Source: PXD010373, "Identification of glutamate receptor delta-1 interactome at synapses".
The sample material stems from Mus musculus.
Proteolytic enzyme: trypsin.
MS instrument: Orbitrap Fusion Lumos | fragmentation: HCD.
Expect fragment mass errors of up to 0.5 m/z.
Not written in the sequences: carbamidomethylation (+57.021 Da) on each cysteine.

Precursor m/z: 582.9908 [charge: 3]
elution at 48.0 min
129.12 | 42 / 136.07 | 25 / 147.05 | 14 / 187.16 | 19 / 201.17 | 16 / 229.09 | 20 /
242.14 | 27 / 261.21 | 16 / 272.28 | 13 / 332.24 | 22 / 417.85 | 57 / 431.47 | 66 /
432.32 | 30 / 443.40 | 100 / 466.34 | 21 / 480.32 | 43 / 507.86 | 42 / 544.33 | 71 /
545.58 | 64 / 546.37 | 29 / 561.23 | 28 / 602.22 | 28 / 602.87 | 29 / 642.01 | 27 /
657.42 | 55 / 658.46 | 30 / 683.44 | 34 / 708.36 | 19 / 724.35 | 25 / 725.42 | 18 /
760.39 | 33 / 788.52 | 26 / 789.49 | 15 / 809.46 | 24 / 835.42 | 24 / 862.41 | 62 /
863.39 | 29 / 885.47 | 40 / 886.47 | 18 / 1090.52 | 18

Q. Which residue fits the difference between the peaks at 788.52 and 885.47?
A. A gap of 96.95 fits proline (P), residue mass 97.05.

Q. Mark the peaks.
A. 147.05 is y1 +K, 261.21 is y2 +N, 332.24 is y3 +A, 544.33 is y5 +LV, 657.42 is y6 +I, 788.52 is y7 +M, 885.47 is y8 +P, 443.40 is y8++, 760.39 is y13++, 862.41 is b7, 480.32 is b8++ +P, 1090.52 is b9 +M, 602.22 is b10++ +I, 708.36 is b12++ +LV, 129.12 is y1-H2O, 431.47 is b7++ or y4, 658.46 is y6 isotope, 789.49 is y7 isotope, 863.39 is b7 isotope, 886.47 is y8 isotope

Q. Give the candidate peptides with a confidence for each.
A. VKDRESFPMILVANK
Chance of being right: 99%

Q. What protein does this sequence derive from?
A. Ras-related protein M-Ras (Mras, O08989), residues 113 to 127.

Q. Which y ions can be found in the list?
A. y1, y2, y3, y5, y6, y7, y8 and y13.